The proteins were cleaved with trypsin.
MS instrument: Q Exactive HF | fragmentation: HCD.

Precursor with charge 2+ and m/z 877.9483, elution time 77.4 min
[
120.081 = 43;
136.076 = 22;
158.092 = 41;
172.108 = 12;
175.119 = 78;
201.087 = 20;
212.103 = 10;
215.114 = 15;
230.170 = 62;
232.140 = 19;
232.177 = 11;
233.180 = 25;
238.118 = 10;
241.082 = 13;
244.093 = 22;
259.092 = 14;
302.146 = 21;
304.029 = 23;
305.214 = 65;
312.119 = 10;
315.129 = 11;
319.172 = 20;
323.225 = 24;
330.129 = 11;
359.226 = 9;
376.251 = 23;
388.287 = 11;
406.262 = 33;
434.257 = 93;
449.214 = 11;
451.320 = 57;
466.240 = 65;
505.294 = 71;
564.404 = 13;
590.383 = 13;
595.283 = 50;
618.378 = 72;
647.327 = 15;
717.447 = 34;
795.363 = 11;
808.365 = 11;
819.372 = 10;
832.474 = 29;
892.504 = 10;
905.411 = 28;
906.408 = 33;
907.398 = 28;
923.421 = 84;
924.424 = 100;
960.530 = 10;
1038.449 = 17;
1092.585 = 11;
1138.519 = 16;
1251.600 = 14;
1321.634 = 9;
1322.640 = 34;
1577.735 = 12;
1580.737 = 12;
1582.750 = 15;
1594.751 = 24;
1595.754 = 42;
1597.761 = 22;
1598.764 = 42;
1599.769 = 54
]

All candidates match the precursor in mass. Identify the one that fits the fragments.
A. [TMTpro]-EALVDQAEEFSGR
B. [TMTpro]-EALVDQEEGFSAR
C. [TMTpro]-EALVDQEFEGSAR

A, which is [TMTpro]-EALVDQAEEFSGR.

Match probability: 0.99
Matched peaks:
m/z 120.081: imm(F)
m/z 158.092: y(1)-NH3
m/z 175.119: y(1)
m/z 201.087: int. AE
m/z 215.114: y(2)-NH3
m/z 232.140: y(2)
m/z 241.082: int. EE-H2O
m/z 244.093: int. DQ
m/z 259.092: int. EE
m/z 302.146: y(3)-NH3
m/z 305.214: whole tag
m/z 312.119: int. AEE-H2O
m/z 315.129: int. DQA
m/z 319.172: y(3)
m/z 330.129: int. AEE
m/z 406.262: a(1)
m/z 434.257: b(1)
m/z 449.214: y(4)-NH3
m/z 466.240: y(4)
m/z 505.294: b(2)
m/z 590.383: a(3)
m/z 595.283: y(5)
m/z 618.378: b(3)
m/z 717.447: b(4)
m/z 795.363: y(7)
m/z 832.474: b(5)
m/z 905.411: y(8)-H2O
m/z 923.421: y(8)
m/z 960.530: b(6)
m/z 1038.449: y(9)
m/z 1321.634: y(12)